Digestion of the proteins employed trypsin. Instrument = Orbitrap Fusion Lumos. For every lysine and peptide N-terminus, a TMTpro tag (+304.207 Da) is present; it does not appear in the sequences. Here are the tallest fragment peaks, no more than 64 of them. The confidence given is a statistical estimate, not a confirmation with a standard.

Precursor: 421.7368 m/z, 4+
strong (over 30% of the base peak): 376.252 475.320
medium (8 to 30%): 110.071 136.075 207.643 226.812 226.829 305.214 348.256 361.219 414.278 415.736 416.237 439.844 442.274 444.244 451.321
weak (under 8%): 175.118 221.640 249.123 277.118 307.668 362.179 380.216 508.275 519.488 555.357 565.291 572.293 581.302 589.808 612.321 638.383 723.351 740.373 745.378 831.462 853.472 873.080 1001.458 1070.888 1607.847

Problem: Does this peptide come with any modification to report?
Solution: No, none to report.

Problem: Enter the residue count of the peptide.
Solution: Residues: 11.

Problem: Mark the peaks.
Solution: 110.071 is H immonium, 175.118 is y1, 221.640 is b1²⁺, 305.214 is intact tag, 361.219 is y3, 362.179 is y6-NH3²⁺, 414.278 is a1, 416.237 is b4²⁺, 442.274 is b1, 555.357 is b2, 565.291 is y9²⁺, 612.321 is y5, 723.351 is y6-NH3, 740.373 is y6, 831.462 is b4

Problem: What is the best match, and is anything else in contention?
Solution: HLFEIQNHSVR (secure)

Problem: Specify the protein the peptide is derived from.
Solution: diguanylate cyclase (Bd1434, Q6MN29), residues 87 to 97.

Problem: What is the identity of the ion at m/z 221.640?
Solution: At m/z 221.640: b1²⁺, corresponding to the first residue (H), charge 2+.

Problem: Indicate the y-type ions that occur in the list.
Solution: y1, y3, y5, y6 and y9.

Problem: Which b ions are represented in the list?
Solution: b1, b2 and b4.